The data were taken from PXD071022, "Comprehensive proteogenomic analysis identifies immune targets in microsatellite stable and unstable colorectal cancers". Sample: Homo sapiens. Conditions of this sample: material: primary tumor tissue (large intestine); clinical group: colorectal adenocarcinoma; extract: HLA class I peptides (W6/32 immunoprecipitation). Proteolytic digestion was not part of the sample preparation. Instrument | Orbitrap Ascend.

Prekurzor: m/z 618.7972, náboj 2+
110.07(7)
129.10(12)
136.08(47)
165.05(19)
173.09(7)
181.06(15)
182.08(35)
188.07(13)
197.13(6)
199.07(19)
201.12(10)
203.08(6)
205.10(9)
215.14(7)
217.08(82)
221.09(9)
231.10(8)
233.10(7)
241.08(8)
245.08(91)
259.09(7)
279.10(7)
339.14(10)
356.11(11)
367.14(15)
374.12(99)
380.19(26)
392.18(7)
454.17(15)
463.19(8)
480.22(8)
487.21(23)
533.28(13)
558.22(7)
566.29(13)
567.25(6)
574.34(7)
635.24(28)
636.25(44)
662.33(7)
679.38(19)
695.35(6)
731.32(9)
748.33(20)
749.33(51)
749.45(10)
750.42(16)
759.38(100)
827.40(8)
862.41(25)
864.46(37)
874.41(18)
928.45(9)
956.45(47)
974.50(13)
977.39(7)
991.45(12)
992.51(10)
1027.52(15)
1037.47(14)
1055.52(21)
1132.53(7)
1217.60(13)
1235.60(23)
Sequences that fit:
1) DEQNALREVY	0.99
PTMs: none
Calculated mass: 1235.5782 Da
Precursor mass error: +1.3 ppm
Matched intensity: 38%
Bonds covered: 8 of 9
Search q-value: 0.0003
From protein: Wee1-like protein kinase (WEE1, P30291)
Protein positions: 339-348
Protein's organism: Homo sapiens
Residues the ladder does not order: D1-E2
Annotation: 182.08 = y1, 566.29 = y4, 679.38 = y5, 750.42 = y6, 864.46 = y7, 992.51 = y8, 245.08 = b2, 558.22 = b5, 827.40 = b7, 956.45 = b8, 1055.52 = b9, 392.18 = y3-H2O, 974.50 = y8-H2O, 356.11 = b3-NH3, 217.08 = a2, 928.45 = a8, 1027.52 = a9, 136.08 = immonium Y
Probable co-eluting peptide: EAYDPETRAW/2 at m/z 619.28, with 205.10 = y1, 533.28 = y4, 662.33 = y5, 759.38 = y6, 874.41 = y7, 1037.47 = y8